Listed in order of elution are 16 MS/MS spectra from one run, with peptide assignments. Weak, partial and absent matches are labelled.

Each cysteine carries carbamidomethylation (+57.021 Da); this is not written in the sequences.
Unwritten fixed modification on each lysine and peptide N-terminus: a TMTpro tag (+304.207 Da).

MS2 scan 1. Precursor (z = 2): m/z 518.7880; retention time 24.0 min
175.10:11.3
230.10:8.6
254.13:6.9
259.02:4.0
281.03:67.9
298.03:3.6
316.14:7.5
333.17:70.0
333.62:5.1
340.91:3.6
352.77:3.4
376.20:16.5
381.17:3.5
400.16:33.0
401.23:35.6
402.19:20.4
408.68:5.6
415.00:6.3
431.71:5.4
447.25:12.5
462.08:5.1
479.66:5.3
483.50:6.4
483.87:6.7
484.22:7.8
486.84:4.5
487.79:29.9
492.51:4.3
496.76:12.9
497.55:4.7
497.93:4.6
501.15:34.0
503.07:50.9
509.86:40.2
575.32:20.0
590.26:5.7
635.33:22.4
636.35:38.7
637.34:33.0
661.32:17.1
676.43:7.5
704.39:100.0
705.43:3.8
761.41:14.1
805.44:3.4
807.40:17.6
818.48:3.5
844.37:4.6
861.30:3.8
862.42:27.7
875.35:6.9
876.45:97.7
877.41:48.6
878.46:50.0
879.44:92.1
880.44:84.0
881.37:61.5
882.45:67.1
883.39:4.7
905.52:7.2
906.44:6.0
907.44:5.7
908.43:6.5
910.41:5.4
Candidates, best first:
- AAQEGTR (good, 95%)
Peaks accounted for: y1 +R (175.10); y3 +GT (333.17); y5 +QE (590.26); y6 +A (661.32); b1 +A (376.20); b2 +A (447.25); b3 +Q (575.32); b4 +E (704.39); b5 +G (761.41); b6 +T (862.42); y3-NH3 (316.14); b6-H2O (844.37); parent-H2O 2+ (509.86); b4 M+1 (705.43)

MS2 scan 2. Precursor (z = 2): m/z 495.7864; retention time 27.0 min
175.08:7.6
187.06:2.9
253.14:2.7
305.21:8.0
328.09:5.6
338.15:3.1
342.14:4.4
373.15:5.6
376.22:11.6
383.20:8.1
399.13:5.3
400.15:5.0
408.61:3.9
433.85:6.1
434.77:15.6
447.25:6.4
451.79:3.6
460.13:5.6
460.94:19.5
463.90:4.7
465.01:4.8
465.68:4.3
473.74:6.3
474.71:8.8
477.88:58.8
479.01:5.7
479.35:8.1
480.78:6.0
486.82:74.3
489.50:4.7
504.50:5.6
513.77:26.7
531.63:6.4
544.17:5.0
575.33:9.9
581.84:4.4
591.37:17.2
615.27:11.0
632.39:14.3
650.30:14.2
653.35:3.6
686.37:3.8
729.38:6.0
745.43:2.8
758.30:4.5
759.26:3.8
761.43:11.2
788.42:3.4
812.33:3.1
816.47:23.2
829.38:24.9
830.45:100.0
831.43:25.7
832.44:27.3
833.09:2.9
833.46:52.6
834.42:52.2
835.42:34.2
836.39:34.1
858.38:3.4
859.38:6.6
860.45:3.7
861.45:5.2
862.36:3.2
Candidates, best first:
- AAGAGPSR (good, 95%)
Peaks accounted for: y1 +R (175.08); y6 (544.17); y7 +A (615.27); b1 +A (376.22); b2 +A (447.25); b4 +GA (575.33); b5 +G (632.39); b6 +P (729.38); b7 +S (816.47); y3-NH3 (342.14); y4-NH3 (399.13); a7 (788.42); parent-H2O 2+ (486.82)

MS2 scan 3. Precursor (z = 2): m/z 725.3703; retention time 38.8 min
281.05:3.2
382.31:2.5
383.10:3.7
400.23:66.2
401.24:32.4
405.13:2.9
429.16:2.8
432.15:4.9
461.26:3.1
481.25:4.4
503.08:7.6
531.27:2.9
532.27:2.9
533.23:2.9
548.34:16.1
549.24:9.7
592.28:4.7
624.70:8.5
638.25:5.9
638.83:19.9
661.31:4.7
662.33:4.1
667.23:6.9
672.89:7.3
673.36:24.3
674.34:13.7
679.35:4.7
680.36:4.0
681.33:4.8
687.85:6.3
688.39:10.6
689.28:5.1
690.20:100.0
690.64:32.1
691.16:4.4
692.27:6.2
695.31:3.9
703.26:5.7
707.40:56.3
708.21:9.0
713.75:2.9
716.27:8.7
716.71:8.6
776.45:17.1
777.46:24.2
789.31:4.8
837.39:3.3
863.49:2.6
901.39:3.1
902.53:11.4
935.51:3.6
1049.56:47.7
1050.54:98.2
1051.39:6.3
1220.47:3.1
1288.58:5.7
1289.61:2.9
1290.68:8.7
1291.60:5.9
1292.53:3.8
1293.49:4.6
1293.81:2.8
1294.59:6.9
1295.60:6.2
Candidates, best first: unassigned

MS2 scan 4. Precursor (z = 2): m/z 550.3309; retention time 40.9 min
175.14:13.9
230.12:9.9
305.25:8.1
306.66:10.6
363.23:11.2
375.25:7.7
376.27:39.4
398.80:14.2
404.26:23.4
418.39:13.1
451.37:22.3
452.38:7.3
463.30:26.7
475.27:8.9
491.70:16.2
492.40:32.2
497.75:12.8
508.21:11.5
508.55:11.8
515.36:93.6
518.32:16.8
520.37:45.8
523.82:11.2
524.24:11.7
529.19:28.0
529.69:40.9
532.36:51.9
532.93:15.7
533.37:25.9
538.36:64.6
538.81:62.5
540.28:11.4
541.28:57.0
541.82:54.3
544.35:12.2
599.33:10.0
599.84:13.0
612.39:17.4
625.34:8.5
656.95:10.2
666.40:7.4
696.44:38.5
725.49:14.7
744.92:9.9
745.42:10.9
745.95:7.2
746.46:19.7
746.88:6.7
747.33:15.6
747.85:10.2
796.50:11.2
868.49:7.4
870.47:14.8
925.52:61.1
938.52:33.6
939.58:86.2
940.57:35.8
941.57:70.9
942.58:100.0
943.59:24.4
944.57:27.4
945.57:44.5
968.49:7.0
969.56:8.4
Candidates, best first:
- VAHIAER (fair, 65%)
Peaks accounted for: y1 +R (175.14); y3 +AE (375.25); y5 +HI (625.34); y6 +A (696.44); b1 +V (404.26); b2 +A (475.27); b3 +H (612.39); b4 +I (725.49); b5 +A (796.50); b6 +E (925.52); a1 (376.27); parent-H2O 2+ (541.28)

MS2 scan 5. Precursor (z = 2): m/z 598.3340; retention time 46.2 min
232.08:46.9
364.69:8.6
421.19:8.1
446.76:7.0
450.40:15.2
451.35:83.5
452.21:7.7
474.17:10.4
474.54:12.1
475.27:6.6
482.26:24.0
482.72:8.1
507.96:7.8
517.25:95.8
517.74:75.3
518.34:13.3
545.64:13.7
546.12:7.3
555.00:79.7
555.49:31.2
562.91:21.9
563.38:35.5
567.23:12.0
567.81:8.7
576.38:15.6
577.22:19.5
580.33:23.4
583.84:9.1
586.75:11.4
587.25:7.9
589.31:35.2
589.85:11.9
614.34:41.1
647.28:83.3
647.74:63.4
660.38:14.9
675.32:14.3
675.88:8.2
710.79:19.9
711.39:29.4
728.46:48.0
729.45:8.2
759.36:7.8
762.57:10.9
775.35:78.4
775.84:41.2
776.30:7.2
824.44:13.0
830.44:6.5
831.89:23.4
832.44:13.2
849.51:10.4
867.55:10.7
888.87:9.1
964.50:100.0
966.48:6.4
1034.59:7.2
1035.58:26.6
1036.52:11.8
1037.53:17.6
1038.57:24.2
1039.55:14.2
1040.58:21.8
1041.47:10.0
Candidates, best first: no peptide assigned

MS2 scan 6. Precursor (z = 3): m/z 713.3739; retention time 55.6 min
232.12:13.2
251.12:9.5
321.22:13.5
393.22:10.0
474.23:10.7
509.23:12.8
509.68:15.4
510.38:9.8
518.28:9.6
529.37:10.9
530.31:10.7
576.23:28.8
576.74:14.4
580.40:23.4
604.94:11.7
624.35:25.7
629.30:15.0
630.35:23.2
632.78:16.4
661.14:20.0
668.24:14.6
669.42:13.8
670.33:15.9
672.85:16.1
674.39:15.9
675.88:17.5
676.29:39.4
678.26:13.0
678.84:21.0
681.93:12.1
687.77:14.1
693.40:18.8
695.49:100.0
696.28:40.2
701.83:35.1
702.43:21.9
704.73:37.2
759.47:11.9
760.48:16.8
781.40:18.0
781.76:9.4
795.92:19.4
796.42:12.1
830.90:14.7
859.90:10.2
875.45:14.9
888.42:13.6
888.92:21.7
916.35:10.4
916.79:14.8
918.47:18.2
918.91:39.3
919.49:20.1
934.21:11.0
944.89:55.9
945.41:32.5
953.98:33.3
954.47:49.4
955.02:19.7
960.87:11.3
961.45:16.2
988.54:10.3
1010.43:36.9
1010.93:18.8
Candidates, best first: not identified

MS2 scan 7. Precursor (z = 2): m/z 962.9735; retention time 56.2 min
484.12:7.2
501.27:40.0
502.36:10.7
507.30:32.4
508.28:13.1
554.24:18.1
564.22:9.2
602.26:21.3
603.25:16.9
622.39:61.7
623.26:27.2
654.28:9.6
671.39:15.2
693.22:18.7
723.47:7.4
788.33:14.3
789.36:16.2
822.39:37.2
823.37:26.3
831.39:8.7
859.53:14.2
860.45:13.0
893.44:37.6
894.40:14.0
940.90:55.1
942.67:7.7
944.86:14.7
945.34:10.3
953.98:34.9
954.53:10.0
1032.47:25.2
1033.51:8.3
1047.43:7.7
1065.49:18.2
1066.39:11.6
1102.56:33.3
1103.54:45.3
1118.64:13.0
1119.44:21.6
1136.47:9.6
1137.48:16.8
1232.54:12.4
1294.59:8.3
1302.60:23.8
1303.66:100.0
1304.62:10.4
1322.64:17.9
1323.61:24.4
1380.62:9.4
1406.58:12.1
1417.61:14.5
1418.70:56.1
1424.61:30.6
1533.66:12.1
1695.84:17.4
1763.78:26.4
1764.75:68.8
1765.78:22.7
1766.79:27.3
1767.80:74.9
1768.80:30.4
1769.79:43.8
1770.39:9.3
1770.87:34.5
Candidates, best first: not identified

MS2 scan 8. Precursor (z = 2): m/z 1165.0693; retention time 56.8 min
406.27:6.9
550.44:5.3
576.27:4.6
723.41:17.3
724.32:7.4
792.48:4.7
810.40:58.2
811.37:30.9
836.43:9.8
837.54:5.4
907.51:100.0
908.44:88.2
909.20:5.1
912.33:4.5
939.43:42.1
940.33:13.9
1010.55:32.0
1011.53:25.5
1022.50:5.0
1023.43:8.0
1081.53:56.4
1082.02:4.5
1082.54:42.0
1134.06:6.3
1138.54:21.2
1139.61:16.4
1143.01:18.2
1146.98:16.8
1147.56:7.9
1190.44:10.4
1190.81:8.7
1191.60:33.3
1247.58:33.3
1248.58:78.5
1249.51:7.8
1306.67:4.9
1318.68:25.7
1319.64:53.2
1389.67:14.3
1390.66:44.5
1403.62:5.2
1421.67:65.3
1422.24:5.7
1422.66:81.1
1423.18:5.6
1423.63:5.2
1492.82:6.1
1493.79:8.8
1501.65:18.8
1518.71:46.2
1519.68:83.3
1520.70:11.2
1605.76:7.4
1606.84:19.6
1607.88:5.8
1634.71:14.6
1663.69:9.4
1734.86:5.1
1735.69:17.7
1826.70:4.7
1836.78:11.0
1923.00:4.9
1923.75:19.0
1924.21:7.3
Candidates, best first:
- TSTTDEAAGPADALGYEQAR picked at isotope +1 (good, 90%)
Peaks accounted for: y6 (723.41); y7 +L (836.43); y8 +A (907.51); y9 +D (1022.50); y11 +PA (1190.44); y12 +G (1247.58); y13 +A (1318.68); y14 +A (1389.67); y15 +E (1518.71); y17 +TD (1734.86); y19 +ST (1923.00); b1 +T (406.27); b5 (810.40); b6 +E (939.43); b7 +A (1010.55); b8 +A (1081.53); b9 +G (1138.54); b11 +PA (1306.67); b12 +D (1421.67); b13 +A (1492.82); b14 +L (1605.76); y15-NH3 (1501.65); b3-H2O (576.27); b5-H2O (792.48); b12-H2O (1403.62); y6 M+1 (724.32); b5 M+1 (811.37); y7 M+1 (837.54); b6 M+1 (940.33); b7 M+1 (1011.53); b9 M+1 (1139.61)

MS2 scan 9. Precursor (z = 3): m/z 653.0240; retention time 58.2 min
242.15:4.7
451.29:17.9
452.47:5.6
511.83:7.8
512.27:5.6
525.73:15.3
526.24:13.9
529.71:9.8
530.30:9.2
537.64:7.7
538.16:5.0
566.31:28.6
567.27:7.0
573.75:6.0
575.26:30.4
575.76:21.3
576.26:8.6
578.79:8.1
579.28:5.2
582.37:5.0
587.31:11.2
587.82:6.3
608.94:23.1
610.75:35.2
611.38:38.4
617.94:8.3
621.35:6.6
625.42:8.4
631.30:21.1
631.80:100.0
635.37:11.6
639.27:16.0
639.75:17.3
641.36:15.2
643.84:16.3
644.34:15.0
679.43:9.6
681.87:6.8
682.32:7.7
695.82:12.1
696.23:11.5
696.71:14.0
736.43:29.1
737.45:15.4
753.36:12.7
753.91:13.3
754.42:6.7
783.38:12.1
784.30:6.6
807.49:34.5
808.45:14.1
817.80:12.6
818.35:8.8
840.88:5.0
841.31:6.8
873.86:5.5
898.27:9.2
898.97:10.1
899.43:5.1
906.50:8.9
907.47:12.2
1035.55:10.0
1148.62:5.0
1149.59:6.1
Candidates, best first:
- STLM[Oxidation]HCVAGLDK picked at isotope +1 (good, 90%)
Peaks accounted for: y1 +K (451.29); y2 +D (566.31); y3 +L (679.43); y4 +G (736.43); y5 +A (807.49); y6 +V (906.50); y11 2+ (783.38); b6 2+ (525.73); b7 +V (1149.59); b7 2+ (575.26); b8 2+ +A (610.75); b9 2+ +G (639.75); b10 2+ +L (695.82); b4 or b11 2+ (753.36); y1 M+1 (452.47); y2 M+1 (567.27); y4 M+1 (737.45); y5 M+1 (808.45)

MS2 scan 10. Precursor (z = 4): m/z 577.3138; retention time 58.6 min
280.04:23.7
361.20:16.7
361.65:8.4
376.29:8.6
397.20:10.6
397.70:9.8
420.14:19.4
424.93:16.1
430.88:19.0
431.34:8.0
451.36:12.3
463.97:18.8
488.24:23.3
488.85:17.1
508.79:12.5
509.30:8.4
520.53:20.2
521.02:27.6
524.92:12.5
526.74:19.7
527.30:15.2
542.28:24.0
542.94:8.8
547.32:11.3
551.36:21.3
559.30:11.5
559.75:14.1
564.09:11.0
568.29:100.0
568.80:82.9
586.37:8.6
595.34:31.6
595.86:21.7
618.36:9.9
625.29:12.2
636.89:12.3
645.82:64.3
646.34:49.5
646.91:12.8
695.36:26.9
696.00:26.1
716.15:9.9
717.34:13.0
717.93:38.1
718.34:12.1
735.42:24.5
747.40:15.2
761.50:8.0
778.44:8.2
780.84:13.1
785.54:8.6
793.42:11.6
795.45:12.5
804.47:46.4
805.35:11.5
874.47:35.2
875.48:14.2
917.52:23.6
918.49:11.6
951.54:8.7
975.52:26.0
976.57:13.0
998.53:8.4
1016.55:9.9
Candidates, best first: unknown

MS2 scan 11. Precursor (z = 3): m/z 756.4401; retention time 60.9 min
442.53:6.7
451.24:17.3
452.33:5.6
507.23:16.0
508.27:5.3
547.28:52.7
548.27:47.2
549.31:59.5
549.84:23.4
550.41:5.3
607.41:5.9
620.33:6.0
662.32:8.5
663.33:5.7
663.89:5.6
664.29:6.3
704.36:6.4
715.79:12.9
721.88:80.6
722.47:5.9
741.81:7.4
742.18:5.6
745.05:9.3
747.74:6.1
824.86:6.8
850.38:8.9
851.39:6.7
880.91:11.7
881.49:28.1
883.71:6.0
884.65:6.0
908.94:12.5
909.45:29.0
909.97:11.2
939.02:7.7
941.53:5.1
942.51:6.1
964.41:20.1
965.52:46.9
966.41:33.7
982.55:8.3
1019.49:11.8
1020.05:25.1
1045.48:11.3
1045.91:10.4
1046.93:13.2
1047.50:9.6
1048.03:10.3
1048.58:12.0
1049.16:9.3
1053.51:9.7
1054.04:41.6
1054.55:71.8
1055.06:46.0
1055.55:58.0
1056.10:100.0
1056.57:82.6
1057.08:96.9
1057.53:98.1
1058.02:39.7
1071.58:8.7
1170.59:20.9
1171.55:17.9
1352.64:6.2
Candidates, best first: unknown

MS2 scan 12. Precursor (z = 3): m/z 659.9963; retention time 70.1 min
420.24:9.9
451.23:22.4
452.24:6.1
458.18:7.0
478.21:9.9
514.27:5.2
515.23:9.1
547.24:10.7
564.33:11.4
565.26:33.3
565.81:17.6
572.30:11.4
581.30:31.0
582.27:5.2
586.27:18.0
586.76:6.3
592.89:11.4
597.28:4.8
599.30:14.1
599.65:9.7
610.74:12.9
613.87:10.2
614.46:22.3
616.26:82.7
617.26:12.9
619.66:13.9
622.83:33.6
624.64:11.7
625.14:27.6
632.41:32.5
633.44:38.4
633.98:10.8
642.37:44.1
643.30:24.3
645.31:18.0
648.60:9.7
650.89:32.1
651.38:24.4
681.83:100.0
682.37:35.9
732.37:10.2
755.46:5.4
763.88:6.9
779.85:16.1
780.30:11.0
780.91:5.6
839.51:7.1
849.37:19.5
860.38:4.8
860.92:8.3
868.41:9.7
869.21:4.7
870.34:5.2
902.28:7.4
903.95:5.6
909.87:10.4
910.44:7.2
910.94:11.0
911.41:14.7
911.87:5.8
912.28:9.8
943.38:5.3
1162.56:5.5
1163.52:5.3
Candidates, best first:
- DQWDIERDTPWGR (good, 90%)
Peaks accounted for: y4 (515.23); y5 +T (616.26); y9 2+ (565.26); y10 2+ +D (622.83); y12 2+ +QW (779.85); b1 +D (420.24); b4 +QWD (849.37); b7 2+ +IER (624.64); b8 2+ +D (681.83); b9 2+ +T (732.37); y5-NH3 (599.30); y5 M+1 (617.26)

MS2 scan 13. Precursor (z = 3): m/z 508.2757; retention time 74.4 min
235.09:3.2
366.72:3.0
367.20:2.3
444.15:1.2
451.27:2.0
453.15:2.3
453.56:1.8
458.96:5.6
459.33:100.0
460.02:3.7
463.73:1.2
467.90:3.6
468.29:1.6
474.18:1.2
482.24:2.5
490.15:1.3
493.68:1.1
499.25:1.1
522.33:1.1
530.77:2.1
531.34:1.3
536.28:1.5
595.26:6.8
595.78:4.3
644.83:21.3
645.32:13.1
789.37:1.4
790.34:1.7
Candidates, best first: no confident match

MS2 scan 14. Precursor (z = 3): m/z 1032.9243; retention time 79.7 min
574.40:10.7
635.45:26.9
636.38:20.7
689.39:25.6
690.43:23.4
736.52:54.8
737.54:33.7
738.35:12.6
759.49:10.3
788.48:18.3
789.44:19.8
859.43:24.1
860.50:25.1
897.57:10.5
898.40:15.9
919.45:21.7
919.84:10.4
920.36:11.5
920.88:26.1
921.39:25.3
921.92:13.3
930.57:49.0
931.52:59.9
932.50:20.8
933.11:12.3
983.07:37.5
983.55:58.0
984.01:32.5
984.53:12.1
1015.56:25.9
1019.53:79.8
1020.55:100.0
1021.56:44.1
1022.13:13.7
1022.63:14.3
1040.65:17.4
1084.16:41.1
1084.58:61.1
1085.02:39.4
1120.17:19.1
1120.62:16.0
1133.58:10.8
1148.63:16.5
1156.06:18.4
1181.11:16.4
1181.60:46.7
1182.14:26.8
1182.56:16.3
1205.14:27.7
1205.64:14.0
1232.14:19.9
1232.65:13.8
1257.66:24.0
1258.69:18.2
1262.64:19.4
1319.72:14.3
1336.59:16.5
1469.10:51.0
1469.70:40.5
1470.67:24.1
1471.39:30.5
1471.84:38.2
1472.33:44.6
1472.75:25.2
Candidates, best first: unidentified

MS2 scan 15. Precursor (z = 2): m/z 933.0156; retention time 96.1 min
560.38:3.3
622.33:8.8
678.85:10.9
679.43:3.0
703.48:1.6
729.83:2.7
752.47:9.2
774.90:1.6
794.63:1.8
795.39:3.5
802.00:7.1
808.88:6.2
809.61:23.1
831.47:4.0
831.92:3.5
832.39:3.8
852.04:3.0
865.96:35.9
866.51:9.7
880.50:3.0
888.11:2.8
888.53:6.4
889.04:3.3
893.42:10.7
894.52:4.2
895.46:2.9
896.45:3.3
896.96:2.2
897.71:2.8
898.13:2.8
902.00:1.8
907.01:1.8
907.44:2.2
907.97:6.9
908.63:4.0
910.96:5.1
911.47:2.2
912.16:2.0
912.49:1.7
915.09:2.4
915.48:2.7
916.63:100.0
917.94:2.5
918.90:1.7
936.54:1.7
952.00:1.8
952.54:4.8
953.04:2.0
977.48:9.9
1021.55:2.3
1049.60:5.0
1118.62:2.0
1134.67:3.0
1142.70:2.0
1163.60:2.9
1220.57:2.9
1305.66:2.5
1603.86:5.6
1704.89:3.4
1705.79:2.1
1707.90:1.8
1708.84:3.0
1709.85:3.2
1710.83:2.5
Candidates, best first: no reliable match

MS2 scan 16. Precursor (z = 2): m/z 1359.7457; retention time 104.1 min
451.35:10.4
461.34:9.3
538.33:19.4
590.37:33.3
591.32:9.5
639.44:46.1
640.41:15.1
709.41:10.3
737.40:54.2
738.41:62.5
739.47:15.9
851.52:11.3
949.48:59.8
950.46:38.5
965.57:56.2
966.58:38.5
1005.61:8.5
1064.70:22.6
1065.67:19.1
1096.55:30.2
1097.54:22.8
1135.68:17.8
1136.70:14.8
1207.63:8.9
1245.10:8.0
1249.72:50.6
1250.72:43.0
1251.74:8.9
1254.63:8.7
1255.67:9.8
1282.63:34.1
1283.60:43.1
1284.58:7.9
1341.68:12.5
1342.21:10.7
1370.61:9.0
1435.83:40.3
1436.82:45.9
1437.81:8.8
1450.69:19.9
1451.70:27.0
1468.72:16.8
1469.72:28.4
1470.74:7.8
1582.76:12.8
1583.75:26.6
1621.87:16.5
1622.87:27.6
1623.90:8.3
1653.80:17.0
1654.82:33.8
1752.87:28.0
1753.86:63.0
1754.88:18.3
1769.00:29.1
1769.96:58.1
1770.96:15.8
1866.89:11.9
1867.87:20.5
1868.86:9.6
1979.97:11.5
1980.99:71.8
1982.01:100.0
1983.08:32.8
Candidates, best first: unidentified

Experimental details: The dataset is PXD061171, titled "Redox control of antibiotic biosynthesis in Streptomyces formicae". Sample species: Streptomyces formicae. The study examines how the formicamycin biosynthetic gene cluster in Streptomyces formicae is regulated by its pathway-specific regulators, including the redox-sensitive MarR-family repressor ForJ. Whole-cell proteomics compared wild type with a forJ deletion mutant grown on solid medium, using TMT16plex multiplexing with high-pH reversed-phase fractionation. Conditions of this sample: material: whole-cell biomass; medium: SFM agar; time: 5 days growth. Digestion of the proteins employed trypsin. Instrument: Orbitrap Eclipse, CID. The fragment scans are low resolution (about ±0.5 m/z).